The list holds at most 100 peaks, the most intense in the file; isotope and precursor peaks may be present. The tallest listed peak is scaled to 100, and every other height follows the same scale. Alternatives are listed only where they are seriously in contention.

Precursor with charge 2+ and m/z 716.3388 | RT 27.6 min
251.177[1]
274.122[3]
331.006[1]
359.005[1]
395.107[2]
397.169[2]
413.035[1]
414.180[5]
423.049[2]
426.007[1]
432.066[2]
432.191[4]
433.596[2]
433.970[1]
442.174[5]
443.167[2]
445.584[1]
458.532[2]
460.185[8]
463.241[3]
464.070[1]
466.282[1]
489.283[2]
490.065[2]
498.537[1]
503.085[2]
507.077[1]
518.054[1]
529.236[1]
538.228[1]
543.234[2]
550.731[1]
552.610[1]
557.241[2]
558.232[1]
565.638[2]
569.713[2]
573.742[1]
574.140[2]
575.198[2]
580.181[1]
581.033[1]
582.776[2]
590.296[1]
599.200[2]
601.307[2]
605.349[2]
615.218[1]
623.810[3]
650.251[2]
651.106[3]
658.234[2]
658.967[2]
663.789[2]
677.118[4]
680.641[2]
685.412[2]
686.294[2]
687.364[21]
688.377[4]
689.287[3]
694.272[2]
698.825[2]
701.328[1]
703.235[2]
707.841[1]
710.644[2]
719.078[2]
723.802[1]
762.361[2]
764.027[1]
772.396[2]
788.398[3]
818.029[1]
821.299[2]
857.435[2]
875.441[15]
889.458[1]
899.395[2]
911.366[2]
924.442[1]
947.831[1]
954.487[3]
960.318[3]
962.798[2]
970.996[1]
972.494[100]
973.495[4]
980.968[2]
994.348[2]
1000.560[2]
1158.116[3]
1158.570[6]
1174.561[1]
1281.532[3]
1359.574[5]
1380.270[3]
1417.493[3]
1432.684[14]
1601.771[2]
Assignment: ADSWPSTPAWTGR 0.99
PTMs: none
Chemical formula: C64H90N18O20
Calculated monoisotopic mass: 1430.6579 Da
Error: +3.6 ppm
Cleavages seen: 6 of 12
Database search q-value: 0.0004
Neutral mass: 1430.663 Da
Matched peaks: int(SW) 274.122, a4 432.191, b4-18 442.174, b4 460.185, b5 557.241, y5 590.296, y6 687.364, y7 788.398, y8-18 857.435, y8 875.441, y9-18 954.487, y9 972.494, y9 isotope 973.495, y10 1158.570

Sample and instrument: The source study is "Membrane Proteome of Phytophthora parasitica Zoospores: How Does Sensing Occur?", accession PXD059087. Sample: Phytophthora nicotianae. Cleaved with trypsin. Acquired on timsTOF Pro.